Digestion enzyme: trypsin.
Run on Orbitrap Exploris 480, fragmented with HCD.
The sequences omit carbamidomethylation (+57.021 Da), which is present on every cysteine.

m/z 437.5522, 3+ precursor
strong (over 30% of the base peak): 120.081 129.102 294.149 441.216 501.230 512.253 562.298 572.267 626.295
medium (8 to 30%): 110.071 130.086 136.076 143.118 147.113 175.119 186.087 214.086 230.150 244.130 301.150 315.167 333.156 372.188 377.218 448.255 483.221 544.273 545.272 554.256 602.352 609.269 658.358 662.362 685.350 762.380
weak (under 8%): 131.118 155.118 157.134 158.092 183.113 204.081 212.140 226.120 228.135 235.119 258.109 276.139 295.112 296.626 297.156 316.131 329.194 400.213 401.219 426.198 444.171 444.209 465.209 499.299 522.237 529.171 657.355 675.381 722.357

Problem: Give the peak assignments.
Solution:
y1	147.113
y2	294.149
y3	441.216
y4	512.253
y5	626.295
b2	244.130
b3	315.167
b4	444.209
b5	501.230
b6	572.267
b7	685.350
y1-18	129.102
y1-17	130.086
y2-64	230.150
y2-18	276.139
y3-64	377.218
y4-64	448.255
y5-64	562.298
y5-17	609.269
y6-64	675.381
y6-17	722.357
b2-18	226.120
b3-18	297.156
b4-18	426.198
b5-18	483.221
b6-18	554.256
a6	544.273
a7	657.355
int. NA-28	158.092
int. NA	186.087
int. LN	228.135
int. AEG	258.109
int. FM[Oxidation]	295.112
int. NAF	333.156
imm F	120.081

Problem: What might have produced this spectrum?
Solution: KDAEGALNAFM[Oxidation]K (very high)

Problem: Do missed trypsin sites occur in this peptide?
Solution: Missed cleavage count: 1; located after K1.